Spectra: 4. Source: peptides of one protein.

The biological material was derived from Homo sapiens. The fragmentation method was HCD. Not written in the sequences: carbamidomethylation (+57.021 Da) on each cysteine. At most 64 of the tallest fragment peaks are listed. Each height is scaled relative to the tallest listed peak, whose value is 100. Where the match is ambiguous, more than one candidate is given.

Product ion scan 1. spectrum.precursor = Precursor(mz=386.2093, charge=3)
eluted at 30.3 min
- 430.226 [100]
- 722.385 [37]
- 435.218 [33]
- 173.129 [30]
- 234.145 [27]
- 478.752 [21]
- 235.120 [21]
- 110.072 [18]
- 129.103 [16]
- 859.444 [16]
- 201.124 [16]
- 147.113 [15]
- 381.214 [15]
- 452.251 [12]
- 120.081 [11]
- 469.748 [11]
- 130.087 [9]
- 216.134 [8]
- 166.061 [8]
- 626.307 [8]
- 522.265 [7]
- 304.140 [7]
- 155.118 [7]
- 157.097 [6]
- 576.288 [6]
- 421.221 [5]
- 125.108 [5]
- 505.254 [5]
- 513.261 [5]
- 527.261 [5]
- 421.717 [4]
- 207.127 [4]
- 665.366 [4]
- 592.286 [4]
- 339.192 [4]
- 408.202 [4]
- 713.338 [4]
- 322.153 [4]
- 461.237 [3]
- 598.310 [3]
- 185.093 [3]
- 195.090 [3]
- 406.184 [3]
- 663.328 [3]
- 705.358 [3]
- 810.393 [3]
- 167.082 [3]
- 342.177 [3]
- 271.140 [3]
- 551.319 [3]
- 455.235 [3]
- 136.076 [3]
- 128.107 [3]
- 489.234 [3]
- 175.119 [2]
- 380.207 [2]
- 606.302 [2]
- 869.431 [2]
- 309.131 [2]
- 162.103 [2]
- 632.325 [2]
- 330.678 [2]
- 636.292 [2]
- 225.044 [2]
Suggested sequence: LSPHGNVAFSK (prob. 99%)
Labelled peaks:
ion	m/z
imm(H)	110.072
imm(F)	120.081
y1-H2O	129.103
y1-NH3	130.087
y1	147.113
internal SP-CO	157.097
internal SP-H2O	167.082
a2	173.129
internal SP	185.093
internal HG	195.090
b2	201.124
internal PH-CO	207.127
y2-H2O	216.134
y2	234.145
internal PH	235.120
internal GNV	271.140
internal SPH-H2O	304.140
internal HGN	309.131
internal SPH	322.153
internal GNVA	342.177
precursor-H2O³⁺	380.207
y3	381.214
internal PHGN	406.184
internal HGNV	408.202
y8-H2O²⁺	421.221
y8-NH3²⁺	421.717
y8²⁺	430.226
y4	452.251
y9-H2O²⁺	469.748
y9²⁺	478.752
internal PHGNV	505.254
y10-H2O²⁺	513.261
y10²⁺	522.265
y5	551.319
internal PHGNVA	576.288
b6	606.302
y6	665.366
y7	722.385
y8	859.444

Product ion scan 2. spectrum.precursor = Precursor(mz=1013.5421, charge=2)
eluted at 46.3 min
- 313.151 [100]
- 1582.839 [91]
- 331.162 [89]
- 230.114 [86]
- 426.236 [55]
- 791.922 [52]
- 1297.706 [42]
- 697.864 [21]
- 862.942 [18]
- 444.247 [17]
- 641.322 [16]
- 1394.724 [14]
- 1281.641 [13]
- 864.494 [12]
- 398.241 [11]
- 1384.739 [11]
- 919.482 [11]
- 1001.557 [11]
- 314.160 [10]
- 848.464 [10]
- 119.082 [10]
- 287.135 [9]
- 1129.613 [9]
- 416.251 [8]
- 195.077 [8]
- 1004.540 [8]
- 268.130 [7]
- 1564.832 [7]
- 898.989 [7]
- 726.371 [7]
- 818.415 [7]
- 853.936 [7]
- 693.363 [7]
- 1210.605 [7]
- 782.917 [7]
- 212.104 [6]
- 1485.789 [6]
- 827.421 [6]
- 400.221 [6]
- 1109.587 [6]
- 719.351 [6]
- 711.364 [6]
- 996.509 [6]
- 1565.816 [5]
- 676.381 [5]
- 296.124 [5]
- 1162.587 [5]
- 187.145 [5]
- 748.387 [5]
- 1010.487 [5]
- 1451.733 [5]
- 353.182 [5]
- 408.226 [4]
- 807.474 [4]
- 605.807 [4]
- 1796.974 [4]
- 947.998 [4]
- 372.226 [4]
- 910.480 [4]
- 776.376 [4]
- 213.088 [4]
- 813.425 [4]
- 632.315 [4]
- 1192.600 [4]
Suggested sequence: TQTLPTSPAGAHGPHSLALGL (prob. 99%)
Labelled peaks:
ion	m/z
b2-H2O	212.104
b2-NH3	213.088
b2	230.114
b3-H2O	313.151
b3	331.162
a4	416.251
b4-H2O	426.236
b4	444.247
b7-H2O	711.364
y17-H2O²⁺	782.917
y17²⁺	791.922
y8	807.474
b17-H2O²⁺	818.415
b17²⁺	827.421
y18²⁺	848.464
b18-H2O²⁺	853.936
b18²⁺	862.942
y9	864.494
y19²⁺	898.989
b19-H2O²⁺	910.480
b19²⁺	919.482
b20²⁺	947.998
y10	1001.557
precursor-H2O²⁺	1004.540
y12	1129.613
b12	1162.587
y14	1297.706
y15	1384.739
y16	1485.789
y17-H2O	1564.832
y17	1582.839
y19	1796.974

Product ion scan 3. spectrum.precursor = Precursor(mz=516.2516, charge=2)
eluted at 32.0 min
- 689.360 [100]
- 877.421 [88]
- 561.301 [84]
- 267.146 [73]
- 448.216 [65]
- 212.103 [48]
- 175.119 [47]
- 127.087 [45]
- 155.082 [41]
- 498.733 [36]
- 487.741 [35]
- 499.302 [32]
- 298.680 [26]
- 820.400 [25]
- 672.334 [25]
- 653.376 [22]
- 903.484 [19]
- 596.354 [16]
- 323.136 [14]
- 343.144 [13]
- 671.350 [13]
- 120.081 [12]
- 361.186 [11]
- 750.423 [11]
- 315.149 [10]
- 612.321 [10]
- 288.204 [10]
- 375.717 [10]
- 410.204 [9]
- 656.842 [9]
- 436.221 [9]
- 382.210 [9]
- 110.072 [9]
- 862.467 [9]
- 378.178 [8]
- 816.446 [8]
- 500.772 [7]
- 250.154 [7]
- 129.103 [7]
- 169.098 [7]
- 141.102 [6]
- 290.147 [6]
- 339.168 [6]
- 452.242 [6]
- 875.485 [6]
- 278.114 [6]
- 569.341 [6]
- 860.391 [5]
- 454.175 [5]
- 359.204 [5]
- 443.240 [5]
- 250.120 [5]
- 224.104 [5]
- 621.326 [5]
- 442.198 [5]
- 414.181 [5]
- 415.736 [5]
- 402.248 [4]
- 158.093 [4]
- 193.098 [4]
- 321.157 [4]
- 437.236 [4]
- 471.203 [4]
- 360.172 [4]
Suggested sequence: GPGMQLSADR (prob. 99%)
Labelled peaks:
ion	m/z
a2	127.087
b2	155.082
y1-NH3	158.093
y1	175.119
b3	212.103
y2	290.147
a4	315.149
b4	343.144
y3	361.186
internal PGMQ	414.181
y4	448.216
b5-NH3	454.175
b5	471.203
y9²⁺	487.741
y5	561.301
y6-H2O	671.350
y6-NH3	672.334
y6	689.360
y7	820.400
y8-NH3	860.391
y8	877.421

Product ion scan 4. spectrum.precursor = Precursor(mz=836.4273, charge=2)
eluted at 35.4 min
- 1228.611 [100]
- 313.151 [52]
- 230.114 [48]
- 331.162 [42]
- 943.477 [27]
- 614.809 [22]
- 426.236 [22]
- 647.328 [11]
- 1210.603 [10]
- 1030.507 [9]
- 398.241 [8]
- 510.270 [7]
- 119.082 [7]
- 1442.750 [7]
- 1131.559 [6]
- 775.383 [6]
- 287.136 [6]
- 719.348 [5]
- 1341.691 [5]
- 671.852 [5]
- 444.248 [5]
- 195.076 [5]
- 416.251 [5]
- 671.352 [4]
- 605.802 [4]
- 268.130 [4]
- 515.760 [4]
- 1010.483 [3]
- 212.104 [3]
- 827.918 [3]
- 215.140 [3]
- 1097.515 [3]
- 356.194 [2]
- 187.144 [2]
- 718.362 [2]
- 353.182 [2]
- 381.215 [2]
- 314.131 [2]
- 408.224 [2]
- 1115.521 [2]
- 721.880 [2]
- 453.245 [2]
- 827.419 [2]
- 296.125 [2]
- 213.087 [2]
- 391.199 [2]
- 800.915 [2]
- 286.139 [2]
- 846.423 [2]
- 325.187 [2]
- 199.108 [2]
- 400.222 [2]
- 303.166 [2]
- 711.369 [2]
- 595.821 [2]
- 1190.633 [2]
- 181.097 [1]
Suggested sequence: TQTLPTSPAGAHGPHSL (prob. 99%)
Labelled peaks:
ion	m/z
internal PT-H2O	181.097
internal TL-CO	187.144
internal PT	199.108
b2-H2O	212.104
b2-NH3	213.087
internal TL	215.140
b2	230.114
internal PTS-H2O	268.130
internal PTS	286.139
a3	303.166
b3-H2O	313.151
b3-NH3	314.131
b3	331.162
y3	356.194
a4	416.251
b4-H2O	426.236
b4	444.248
y4	453.245
y5	510.270
y11²⁺	515.760
y13-H2O²⁺	605.802
y13²⁺	614.809
y6	647.328
y14²⁺	671.352
y14²⁺ 13C	671.852
b7-H2O	711.369
y7	718.362
y15²⁺	721.880
y8	775.383
precursor-H2O²⁺	827.419
precursor-NH3²⁺	827.918
y9	846.423
y10	943.477
y11	1030.507
y12	1131.559
y13-H2O	1210.603
y13	1228.611
y14	1341.691
y15	1442.750

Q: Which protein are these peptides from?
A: von Willebrand factor C and EGF domain-containing protein (VWCE, Q96DN2).

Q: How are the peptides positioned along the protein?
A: GPGMQLSADR (167-176), LSPHGNVAFSK (755-765), TQTLPTSPAGAHGPHSL (810-826), TQTLPTSPAGAHGPHSLALGL (810-830).

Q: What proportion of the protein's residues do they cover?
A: 42/955 residues (4%).